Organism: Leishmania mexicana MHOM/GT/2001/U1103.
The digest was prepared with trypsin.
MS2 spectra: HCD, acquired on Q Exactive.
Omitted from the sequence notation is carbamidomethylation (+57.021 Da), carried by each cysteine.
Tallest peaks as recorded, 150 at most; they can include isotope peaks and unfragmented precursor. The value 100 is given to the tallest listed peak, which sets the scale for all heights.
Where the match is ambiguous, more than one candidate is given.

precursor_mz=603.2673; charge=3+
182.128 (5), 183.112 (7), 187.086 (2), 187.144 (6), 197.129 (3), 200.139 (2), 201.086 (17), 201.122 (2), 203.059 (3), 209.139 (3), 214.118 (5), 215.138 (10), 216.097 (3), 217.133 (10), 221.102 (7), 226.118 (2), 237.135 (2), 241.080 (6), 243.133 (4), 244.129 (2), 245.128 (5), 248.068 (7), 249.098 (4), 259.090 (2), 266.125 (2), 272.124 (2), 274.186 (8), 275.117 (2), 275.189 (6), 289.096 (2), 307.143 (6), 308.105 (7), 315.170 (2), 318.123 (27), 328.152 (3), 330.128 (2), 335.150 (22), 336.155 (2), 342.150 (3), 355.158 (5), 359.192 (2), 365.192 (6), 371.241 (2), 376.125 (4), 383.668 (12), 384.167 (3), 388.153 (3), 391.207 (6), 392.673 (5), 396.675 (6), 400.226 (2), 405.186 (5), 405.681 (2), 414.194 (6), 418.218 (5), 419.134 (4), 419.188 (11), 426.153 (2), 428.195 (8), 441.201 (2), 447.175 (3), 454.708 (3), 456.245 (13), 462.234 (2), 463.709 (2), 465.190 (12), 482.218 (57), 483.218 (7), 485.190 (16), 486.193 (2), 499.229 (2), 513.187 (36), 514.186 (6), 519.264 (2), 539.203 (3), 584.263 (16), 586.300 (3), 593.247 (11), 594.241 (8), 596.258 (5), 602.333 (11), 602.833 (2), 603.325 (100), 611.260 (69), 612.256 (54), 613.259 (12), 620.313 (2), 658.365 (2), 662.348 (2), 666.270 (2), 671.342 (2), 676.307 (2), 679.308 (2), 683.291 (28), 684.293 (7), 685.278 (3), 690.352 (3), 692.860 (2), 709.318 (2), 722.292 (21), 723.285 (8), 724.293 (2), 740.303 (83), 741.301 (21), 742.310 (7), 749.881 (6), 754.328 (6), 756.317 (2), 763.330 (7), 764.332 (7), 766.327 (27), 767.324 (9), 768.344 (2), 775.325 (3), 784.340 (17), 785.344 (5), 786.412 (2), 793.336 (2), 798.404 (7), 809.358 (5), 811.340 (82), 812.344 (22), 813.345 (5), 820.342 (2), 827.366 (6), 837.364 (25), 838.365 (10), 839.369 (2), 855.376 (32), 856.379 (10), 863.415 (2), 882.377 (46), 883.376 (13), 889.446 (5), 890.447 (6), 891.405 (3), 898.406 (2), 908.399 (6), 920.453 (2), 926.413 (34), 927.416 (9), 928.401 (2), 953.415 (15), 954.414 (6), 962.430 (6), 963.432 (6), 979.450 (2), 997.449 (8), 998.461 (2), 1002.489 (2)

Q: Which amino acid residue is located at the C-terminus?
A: Arginine, symbol R.

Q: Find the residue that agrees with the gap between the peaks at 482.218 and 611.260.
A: The gap is 129.042, which matches glutamate (E), residue mass 129.043.

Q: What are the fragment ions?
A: 335.150 y2 +CR, 482.218 y3 +F, 611.260 y4 +E, 740.303 y5 +E, 811.340 y6 +A, 882.377 y7 +A, 953.415 y8 +A, 248.068 b2 +SC, 376.125 b3 +Q, 513.187 b4 +H, 683.291 b6 +VA, 342.150 b6++, 784.340 b7 +T, 392.673 b7++, 855.376 b8 +A, 428.195 b8++, 926.413 b9 +A, 463.709 b9++, 997.449 b10 +A, 499.229 b10++, 318.123 y2-NH3, 465.190 y3-NH3, 593.247 y4-H2O, 722.292 y5-H2O, 793.336 y6-H2O, 594.241 b5-H2O, 666.270 b6-NH3, 766.327 b7-H2O, 383.668 b7-H2O++, 837.364 b8-H2O, 419.188 b8-H2O++, 908.399 b9-H2O, 454.708 b9-H2O++, 485.190 a4, 201.086 int(AE), 209.139 int(HV-CO), 214.118 int(AAA), 226.118 int(ATA-H2O), 237.135 int(HV), 241.080 int(EE-H2O), 244.129 int(ATA), 259.090 int(EE), 266.125 int(QH), 272.124 int(AAE), 289.096 int(CQ), 308.105 int(FC), 330.128 int(AEE), 365.192 int(QHV), 426.153 int(CQH), 336.155 y2 isotope, 384.167 b7-H2O++ isotope, 483.218 y3 isotope, 486.193 a4 isotope, 514.186 b4 isotope, 684.293 b6 isotope, 741.301 y5 isotope, 742.310 y5 2nd isotope, 767.324 b7-H2O isotope, 785.344 b7 isotope, 812.344 y6 isotope, 813.345 y6 2nd isotope, 838.365 b8-H2O isotope, 839.369 b8-H2O 2nd isotope, 856.379 b8 isotope, 883.376 y7 isotope, 927.416 b9 isotope, 954.414 y8 isotope, 998.461 b10 isotope

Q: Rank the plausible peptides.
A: SCQHVATAAAAEEFCR
Estimated probability: 0.99

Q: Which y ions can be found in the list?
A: y2, y3, y4, y5, y6, y7 and y8.

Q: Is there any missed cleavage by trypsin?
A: The peptide contains none.

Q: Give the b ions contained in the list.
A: b2, b3, b4, b6, b7, b8, b9 and b10.

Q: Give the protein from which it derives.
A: Uncharacterized protein (LMXM_27_2360, E9AZE5), residues 183 to 198.